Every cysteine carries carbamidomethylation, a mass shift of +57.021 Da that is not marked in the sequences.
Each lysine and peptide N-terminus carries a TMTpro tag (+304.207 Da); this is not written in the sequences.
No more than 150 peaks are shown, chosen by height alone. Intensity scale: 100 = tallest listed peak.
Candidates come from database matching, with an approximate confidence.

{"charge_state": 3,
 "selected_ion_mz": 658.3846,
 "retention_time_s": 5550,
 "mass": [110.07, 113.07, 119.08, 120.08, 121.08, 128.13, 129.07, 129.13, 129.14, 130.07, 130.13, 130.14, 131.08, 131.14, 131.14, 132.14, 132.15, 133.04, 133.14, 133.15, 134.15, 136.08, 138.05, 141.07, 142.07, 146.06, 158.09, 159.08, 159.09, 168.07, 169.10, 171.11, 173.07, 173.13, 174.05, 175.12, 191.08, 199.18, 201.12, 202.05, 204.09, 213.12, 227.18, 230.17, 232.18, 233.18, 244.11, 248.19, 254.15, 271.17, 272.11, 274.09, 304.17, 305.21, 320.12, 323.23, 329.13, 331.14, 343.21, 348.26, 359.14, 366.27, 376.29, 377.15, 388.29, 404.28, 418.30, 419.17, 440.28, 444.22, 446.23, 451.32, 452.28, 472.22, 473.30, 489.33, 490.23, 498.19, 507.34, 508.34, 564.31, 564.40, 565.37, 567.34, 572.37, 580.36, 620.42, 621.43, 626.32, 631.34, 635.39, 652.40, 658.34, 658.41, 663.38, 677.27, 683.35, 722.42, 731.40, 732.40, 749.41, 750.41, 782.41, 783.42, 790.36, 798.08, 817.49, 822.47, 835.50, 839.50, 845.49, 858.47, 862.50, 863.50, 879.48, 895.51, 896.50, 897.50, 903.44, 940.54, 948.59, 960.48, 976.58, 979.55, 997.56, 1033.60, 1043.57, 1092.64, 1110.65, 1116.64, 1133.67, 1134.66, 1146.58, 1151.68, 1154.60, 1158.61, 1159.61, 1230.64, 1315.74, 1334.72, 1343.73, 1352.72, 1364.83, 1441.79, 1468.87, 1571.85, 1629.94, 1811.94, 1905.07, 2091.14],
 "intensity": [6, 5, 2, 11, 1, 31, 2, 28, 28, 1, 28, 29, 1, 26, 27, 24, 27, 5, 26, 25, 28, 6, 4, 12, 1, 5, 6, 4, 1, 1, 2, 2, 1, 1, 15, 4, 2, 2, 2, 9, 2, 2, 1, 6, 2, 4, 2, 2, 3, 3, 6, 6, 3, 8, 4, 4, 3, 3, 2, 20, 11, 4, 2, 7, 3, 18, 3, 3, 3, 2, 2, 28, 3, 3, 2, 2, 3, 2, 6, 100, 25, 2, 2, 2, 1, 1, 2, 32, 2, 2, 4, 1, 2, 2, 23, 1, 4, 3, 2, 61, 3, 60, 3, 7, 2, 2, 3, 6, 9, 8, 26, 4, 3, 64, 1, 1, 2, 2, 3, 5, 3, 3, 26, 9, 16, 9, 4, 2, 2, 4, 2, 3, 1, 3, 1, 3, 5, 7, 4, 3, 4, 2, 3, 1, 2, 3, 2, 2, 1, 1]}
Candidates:
#1 VCVSLLGTW[Dioxidation]IGK 0.90
Modifications: dioxidation on W9
Calculated monoisotopic mass: 1972.1313 Da
Precursor mass error: +0.4 ppm
Intensity explained: 75%
Cleavages seen: 11 of 11
Protein: (E3-independent) E2 ubiquitin-conjugating enzyme (Ube2o, A0A8I6A0W6)
Taxon: Rattus norvegicus
Precursor neutral mass: 1972.132 Da
Order not shown by the fragments: none
Assigned peaks: y1 (451.32) | y2 (508.34) | y3 (621.43) | y4 (839.50) | y5 (940.54) | y6 (997.56) | y7 (1110.65) | b1 (404.28) | b2 (564.31) | b3 (663.38) | b4 (750.41) | b5 (863.50) | b6 (976.58) | b7 (1033.60) | b8 (1134.66) | b9 (1352.72) | y4-NH3 (822.47) | y6-H2O (979.55) | y7-H2O (1092.64) | b4-H2O (732.40) | b5-H2O (845.49) | b8-H2O (1116.64) | b9-H2O (1334.72) | a1 (376.29) | a3 (635.39) | a4 (722.42) | a5 (835.50) | a6 (948.59) | int. GT-CO (131.08) | int. GT-H2O (141.07) | int. GT (159.08) | int. LG (171.11) | int. SL-CO (173.13) | int. LL-CO (199.18) | int. SL (201.12) | int. LL (227.18) | int. TW[Dioxidation] (320.12) | int. GTW[Dioxidation]-H2O (359.14) | int. GTW[Dioxidation] (377.15) | int. LGTW[Dioxidation] (490.23) | imm(C(cam)) (133.04) | imm(W) (159.09) | cleaved tag (305.21) | reporter ion (128.13) | reporter ion (129.13) | reporter ion (129.14) | reporter ion (130.13) | reporter ion (130.14) | reporter ion (131.14) | reporter ion (131.14) | reporter ion (132.14) | reporter ion (132.15) | reporter ion (133.14) | reporter ion (133.15) | reporter ion (134.15) | int. GT-H2O isotope (142.07)

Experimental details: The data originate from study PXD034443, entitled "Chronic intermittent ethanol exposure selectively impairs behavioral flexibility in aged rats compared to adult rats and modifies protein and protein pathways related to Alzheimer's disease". The origin of the sample is Rattus norvegicus. Recorded for this sample: material: hippocampus; time: aged (70 weeks old at start); tmt mix: ethanol gavage and water gavage rats; fraction: 4. Proteins were proteolysed with trypsin. The instrument used was Q Exactive HF.